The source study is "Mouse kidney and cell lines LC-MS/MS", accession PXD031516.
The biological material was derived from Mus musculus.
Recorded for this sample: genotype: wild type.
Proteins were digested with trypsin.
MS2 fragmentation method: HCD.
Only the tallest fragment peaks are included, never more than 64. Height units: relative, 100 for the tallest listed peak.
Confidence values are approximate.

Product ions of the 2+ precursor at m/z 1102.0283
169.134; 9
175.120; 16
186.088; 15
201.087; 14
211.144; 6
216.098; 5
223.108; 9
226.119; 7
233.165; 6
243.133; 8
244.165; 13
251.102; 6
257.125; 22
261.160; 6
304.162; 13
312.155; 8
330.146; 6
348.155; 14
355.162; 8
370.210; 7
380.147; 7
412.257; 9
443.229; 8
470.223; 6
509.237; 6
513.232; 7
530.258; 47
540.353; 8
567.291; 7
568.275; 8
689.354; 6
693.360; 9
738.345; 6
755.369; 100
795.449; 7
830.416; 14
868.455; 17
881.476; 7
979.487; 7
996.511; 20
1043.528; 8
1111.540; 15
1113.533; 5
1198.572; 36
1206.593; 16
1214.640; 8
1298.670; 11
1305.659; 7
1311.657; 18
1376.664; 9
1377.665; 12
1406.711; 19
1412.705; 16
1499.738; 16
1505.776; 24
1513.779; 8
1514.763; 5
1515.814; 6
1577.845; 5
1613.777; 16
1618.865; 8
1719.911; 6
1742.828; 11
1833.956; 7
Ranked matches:
1. EAFLENSTLSDQLPQPEER - very high, 99%
Monoisotopic mass: 2202.0441 Da | Error: -0.9 ppm | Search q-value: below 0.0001 | Protein match: Nesprin-2 (Syne2, Q6ZWQ0) | Precursor neutral mass: 2202.042 Da
Annotation: y1 = 175.120, y2 = 304.162, y4 = 530.258, y6 = 755.369, y7 = 868.455, y8 = 996.511, y9 = 1111.540, y10 = 1198.572, y11 = 1311.657, y12 = 1412.705, y13 = 1499.738, y14 = 1613.777, y15 = 1742.828, b2 = 201.087, b3 = 348.155, y4-NH3 = 513.232, y6-NH3 = 738.345, y8-NH3 = 979.487, b3-H2O = 330.146, b4-H2O = 443.229, LP internal = 211.144, PQ internal = 226.119, FL-CO internal = 233.165, LE internal = 243.133, FL internal = 261.160, QPE internal = 355.162